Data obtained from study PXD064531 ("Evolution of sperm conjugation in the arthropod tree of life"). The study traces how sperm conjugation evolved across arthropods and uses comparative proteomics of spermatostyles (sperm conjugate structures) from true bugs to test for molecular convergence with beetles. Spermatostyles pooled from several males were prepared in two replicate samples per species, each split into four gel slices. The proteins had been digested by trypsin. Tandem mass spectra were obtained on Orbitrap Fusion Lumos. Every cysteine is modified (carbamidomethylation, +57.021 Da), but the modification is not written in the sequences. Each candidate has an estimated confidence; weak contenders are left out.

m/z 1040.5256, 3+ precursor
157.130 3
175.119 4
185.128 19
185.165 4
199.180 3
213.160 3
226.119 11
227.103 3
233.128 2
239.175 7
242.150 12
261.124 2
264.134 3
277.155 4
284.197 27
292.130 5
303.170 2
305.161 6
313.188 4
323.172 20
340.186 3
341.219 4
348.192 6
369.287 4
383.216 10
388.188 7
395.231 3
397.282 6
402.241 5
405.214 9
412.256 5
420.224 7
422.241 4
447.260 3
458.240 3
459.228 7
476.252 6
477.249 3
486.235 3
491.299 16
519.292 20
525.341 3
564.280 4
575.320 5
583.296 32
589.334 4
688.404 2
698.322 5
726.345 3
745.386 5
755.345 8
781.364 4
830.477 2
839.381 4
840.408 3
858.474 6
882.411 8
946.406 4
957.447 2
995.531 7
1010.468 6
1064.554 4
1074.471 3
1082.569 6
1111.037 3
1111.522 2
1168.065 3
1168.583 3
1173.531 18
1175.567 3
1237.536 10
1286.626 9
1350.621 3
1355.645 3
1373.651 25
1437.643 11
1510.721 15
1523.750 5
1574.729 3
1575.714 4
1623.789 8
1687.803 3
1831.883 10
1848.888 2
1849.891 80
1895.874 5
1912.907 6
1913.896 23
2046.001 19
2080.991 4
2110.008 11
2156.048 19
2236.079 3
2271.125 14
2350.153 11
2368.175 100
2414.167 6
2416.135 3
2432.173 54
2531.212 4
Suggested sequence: LAVIQYPPQPVPELHSIYQTM[+15.9949]DAEHAR, secure
Modifications: oxidation on M21
Calculated monoisotopic mass: 3118.5546 Da
Explained intensity: 67%
Bonds covered: 18 of 26
Measured neutral mass: 3118.555 Da
Annotation:
175.12 y1
383.22 y3
583.30 y5
698.32 y6
946.41 y8
1074.47 y9
1237.54 y10
1350.62 y11
1437.64 y12
1687.80 y14
1913.90 y16
957.45 y16++
2110.01 y18
1168.07 y20++
2432.17 y21
185.13 b2
284.20 b3
397.28 b4
525.34 b5
688.40 b6
781.36 y7-CH4SO
882.41 y8-CH4SO
1010.47 y9-CH4SO
1173.53 y10-CH4SO
1373.65 y12-CH4SO
1623.79 y14-CH4SO
1849.89 y16-CH4SO
1895.87 y16-H2O
2046.00 y18-CH4SO
2271.13 y20-CH4SO
2368.18 y21-CH4SO
2414.17 y21-H2O
369.29 a4
323.17 internal-PPQ
340.19 internal-PEL
341.22 internal-VIQ
405.21 internal-IQY
412.26 internal-AVIQ
420.22 internal-PPQP
422.24 internal-PQPV
477.25 internal-PELH
486.24 internal-QYPP
519.29 internal-PPQPV
564.28 internal-PELHS